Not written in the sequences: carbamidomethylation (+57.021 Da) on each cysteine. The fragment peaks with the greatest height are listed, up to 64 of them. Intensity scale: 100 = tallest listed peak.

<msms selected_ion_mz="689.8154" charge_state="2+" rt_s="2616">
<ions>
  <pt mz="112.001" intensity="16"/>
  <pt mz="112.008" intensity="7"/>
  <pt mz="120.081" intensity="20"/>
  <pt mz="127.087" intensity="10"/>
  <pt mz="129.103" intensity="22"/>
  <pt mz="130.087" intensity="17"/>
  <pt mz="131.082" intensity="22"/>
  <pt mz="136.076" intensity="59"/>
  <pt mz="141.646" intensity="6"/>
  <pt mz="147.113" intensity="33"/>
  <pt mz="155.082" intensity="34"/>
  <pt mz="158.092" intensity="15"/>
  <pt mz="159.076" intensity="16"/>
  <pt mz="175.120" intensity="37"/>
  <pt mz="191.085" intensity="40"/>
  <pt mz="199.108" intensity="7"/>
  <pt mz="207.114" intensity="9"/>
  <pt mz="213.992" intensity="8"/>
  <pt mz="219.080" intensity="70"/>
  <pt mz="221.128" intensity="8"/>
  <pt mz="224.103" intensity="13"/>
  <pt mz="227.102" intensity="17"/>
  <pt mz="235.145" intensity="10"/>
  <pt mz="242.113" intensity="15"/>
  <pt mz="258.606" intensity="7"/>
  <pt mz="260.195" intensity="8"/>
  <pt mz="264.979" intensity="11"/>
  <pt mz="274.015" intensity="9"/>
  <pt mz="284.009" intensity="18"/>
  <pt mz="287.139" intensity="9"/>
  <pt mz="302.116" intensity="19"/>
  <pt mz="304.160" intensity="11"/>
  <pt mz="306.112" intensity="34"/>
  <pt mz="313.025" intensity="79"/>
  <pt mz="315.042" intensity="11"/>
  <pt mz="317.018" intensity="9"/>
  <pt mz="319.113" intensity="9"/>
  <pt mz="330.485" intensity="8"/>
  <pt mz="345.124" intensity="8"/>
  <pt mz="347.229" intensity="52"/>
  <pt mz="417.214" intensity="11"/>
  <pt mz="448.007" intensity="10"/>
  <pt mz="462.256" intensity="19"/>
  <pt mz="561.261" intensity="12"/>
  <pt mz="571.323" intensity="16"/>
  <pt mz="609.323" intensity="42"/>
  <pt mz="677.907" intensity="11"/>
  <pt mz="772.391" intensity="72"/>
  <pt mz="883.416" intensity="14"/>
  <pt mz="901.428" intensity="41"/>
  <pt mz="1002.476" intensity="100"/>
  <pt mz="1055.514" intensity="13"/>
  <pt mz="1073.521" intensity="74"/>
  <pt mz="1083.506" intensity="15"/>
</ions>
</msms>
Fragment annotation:
  120.08 F immonium
  129.10 y1-H2O
  130.09 y1-NH3
  131.08 a2
  136.08 Y immonium
  147.11 y1
  159.08 b2
  191.09 int(AM(+15.99)-CO)
  219.08 int(AM(+15.99))
  242.11 b3-CH4SO
  260.20 y2
  306.11 b3
  347.23 y3
  462.26 y4
  609.32 y5
  772.39 y6
  883.42 y7-H2O
  901.43 y7
  1002.48 y8
  1055.51 y9-H2O
  1073.52 y9
Plausible peptides:
1. SAM(+15.99)ATEYFDSLK, probability 0.99
Molecular formula: C60H91N13O22S
Calculated monoisotopic mass: 1377.6122 Da
Intensity explained: 62%
Bonds covered: 10 of 11
Precursor neutral mass: 1377.616 Da
Order not shown by the fragments: S1-A2

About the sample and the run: Organism(s): Homo sapiens. Cleavage enzyme: trypsin. Fragmentation | HCD.